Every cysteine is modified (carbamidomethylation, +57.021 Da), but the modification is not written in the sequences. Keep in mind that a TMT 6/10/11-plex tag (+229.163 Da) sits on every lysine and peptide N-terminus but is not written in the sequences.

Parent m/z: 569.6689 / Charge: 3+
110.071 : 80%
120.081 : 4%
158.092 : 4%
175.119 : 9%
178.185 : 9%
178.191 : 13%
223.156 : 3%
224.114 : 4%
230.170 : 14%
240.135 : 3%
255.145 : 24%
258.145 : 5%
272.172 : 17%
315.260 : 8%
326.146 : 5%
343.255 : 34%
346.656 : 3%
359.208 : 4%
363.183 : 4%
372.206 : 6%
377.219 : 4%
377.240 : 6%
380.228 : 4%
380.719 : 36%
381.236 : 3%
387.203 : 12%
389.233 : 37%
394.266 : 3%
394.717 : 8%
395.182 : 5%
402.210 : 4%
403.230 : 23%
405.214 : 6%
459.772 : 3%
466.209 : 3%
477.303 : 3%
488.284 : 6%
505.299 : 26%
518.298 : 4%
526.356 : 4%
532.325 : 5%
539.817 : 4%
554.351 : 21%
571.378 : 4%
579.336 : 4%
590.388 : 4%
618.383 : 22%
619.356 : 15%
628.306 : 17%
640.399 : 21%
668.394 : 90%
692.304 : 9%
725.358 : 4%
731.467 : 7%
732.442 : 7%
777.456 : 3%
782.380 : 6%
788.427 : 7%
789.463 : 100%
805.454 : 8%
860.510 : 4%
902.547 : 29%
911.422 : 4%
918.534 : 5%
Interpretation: LPNNHIGISFIPR
Assignment confidence: very strong, 99%
Other possibilities: none in contention
Modified residues: only the fixed ones
Elemental formula: C76[13C]4H128N21[15N]O19
Calculated monoisotopic mass: 1705.9831 Da
Precursor mass error: +1.1 ppm
Matched intensity: 67%
Cleavages seen: 10 of 12
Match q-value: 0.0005
From protein: Filamin-B (FLNB, O75369)
Residues: 1957-1969
Taxon: Homo sapiens
Measured neutral mass: 1705.985 Da
Residues the ladder does not order: P2-N3, F10-I11
Marked peaks:
110.071 : 80% [immonium H]
120.081 : 4% [immonium F]
158.092 : 4% [y1-NH3]
175.119 : 9% [y1]
178.185 : 9% [n/a]
178.191 : 13% [n/a]
223.156 : 3% [n/a]
224.114 : 4% [n/a]
230.170 : 14% [tag ion]
240.135 : 3% [int(GIS-H2O)]
255.145 : 24% [y2-NH3]
258.145 : 5% [int(GIS)]
272.172 : 17% [y2]
315.260 : 8% [a1]
326.146 : 5% [int(PNN)]
343.255 : 34% [b1]
346.656 : 3% [n/a]
359.208 : 4% [n/a]
363.183 : 4% [n/a]
372.206 : 6% [n/a]
377.219 : 4% [n/a]
377.240 : 6% [n/a]
380.228 : 4% [n/a]
380.719 : 36% [n/a]
381.236 : 3% [n/a]
387.203 : 12% [n/a]
389.233 : 37% [n/a]
394.266 : 3% [n/a]
394.717 : 8% [b5-NH3^2]
395.182 : 5% [n/a]
402.210 : 4% [n/a]
403.230 : 23% [b5^2]
405.214 : 6% [int(GISF)]
459.772 : 3% [b6^2]
466.209 : 3% [n/a]
477.303 : 3% [n/a]
488.284 : 6% [b7^2]
505.299 : 26% [n/a]
518.298 : 4% [n/a]
526.356 : 4% [a3]
532.325 : 5% [y4]
539.817 : 4% [n/a]
554.351 : 21% [b3]
571.378 : 4% [n/a]
579.336 : 4% [b9-H2O^2]
590.388 : 4% [n/a]
618.383 : 22% [n/a]
619.356 : 15% [y5]
628.306 : 17% [n/a]
640.399 : 21% [a4]
668.394 : 90% [b4]
692.304 : 9% [n/a]
725.358 : 4% [n/a]
731.467 : 7% [n/a]
732.442 : 7% [y6]
777.456 : 3% [a5]
782.380 : 6% [n/a]
788.427 : 7% [b5-NH3]
789.463 : 100% [y7]
805.454 : 8% [b5]
860.510 : 4% [n/a]
902.547 : 29% [y8]
911.422 : 4% [n/a]
918.534 : 5% [b6]
Probable co-eluting peptide: FQLLEGPPESM(+15.99)GR [z=3] - y4 466.209, b2 505.299, b3 618.383, y6 692.304, b4 731.467, b5 860.510

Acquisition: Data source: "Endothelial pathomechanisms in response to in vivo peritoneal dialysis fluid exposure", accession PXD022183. The sample was sourced from Homo sapiens. Peptides were produced with trypsin as the protease. Setup: Q Exactive, HCD.